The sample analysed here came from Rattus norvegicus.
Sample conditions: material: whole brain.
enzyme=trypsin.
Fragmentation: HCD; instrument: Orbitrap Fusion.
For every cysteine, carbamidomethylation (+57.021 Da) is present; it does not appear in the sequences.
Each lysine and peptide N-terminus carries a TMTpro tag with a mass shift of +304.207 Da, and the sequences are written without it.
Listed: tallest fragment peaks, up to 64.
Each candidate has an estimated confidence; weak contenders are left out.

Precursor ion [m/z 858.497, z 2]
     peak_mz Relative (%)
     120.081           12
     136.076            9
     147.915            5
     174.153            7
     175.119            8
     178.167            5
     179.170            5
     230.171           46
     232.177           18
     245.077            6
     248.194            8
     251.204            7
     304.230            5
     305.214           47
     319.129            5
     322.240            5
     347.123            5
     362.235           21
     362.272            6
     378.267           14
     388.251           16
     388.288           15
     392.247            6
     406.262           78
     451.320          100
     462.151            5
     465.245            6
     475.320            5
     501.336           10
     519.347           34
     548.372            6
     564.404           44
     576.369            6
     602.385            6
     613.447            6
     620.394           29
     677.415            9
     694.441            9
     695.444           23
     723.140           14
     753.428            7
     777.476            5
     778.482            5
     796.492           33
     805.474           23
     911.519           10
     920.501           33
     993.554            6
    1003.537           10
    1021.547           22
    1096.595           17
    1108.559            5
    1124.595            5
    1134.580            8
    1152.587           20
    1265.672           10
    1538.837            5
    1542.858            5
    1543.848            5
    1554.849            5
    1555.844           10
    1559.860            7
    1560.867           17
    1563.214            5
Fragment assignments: 451.320 y(1) +K | 564.404 y(2) +L | 695.444 y(3) +M | 796.492 y(4) +T | 911.519 y(5) +D | 1096.595 y(7) +GQ | 406.262 b(1) +T | 519.347 b(2) +L | 620.394 b(3) +T | 677.415 b(4) +G | 805.474 b(5) +Q | 920.501 b(6) +D | 1021.547 b(7) +T | 1152.587 b(8) +M | 1265.672 b(9) +L | 778.482 y(4)-H2O | 501.336 b(2)-H2O | 602.385 b(3)-H2O | 1003.537 b(7)-H2O | 1134.580 b(8)-H2O | 378.267 a(1) | 777.476 a(5) | 993.554 a(7) | 1124.595 a(8) | 305.214 tag ion
Top hit: TLTGQDTMLK, 99%
PTMs: only the fixed ones
Molecular formula: C62[13C]14H132N14[15N]4O23S
Calculated monoisotopic mass: 1714.9785 Da
Intensity explained: 64%
Cleavages seen: 9 of 9
From protein: PDIP1 (Kctd13, A6I9J0)
Neutral mass: 1714.979 Da